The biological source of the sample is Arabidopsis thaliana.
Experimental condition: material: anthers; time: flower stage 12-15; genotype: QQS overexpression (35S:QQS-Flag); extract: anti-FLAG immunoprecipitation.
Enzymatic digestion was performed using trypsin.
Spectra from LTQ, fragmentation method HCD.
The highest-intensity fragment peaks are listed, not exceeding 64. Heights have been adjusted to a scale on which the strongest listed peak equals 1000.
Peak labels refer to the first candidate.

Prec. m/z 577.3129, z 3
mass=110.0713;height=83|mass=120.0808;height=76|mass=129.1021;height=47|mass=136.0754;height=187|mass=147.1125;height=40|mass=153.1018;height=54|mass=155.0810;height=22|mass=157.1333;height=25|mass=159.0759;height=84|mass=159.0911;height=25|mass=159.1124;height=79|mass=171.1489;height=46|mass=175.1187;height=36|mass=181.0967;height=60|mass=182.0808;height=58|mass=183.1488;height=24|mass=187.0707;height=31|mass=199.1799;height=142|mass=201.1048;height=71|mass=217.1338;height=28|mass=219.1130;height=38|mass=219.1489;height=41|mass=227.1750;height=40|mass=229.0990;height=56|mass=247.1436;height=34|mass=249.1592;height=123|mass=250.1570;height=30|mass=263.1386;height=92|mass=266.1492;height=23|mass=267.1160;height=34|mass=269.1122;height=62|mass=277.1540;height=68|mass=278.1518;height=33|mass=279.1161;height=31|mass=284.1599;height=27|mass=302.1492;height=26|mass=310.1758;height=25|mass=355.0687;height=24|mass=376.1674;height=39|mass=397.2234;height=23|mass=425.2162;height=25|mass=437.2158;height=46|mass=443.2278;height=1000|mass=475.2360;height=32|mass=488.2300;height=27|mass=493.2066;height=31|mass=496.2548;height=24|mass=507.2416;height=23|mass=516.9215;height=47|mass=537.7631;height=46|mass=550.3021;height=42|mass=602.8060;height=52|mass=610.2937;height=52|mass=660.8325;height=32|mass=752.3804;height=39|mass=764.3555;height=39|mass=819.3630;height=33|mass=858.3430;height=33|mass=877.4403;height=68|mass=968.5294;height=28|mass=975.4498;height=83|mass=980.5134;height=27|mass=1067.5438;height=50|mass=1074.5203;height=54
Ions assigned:
175.1187	y1
425.2162	y3
496.2548	y4
610.2937	y5
980.5134	y9
1067.5438	y10
602.8060	y11++
752.3804	y14++
227.1750	b2
199.1799	a2
110.0713	immonium H
136.0754	immonium Y
Likeliest peptide: IIDAIHSGSLLNASYR, 99%
Mods: none | Calculated mass: 1728.9159 Da | Error: +0.6 ppm | Explained intensity: 19% | Bonds covered: 8 of 15 | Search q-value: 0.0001